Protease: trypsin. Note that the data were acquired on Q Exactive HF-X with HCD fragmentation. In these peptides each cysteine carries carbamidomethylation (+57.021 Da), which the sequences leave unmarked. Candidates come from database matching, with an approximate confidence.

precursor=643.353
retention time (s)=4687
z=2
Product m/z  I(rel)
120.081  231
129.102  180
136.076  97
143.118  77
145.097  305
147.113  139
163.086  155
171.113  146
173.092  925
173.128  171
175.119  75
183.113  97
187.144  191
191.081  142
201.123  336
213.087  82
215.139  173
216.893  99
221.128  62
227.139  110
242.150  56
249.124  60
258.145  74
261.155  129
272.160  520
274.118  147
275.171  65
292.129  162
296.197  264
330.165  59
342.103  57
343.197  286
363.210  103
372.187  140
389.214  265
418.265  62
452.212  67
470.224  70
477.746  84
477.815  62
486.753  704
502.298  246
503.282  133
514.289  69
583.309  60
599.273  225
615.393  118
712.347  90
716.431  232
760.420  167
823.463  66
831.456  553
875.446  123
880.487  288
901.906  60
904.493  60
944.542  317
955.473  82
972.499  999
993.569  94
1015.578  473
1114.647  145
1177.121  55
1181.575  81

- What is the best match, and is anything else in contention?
  #1 ISIPDGSILENK (almost certain, 99%)

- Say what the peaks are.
  147.113 is y1, 261.155 is y2, 503.282 is y4, 760.420 is y7, 875.446 is y8, 972.499 is y9, 486.753 is y9 2+, 201.123 is b2, 583.309 is b6, 129.102 is y1-H2O, 372.187 is y3-H2O, 343.197 is y6-H2O 2+, 955.473 is y9-NH3, 477.746 is y9-H2O 2+, 183.113 is b2-H2O, 296.197 is b3-H2O, 173.128 is a2, 258.145 is int GSI, 470.224 is int PDGSI

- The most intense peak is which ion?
  Peak m/z 972.499 -> y9: the last 9 residues (PDGSILENK), charge 1+.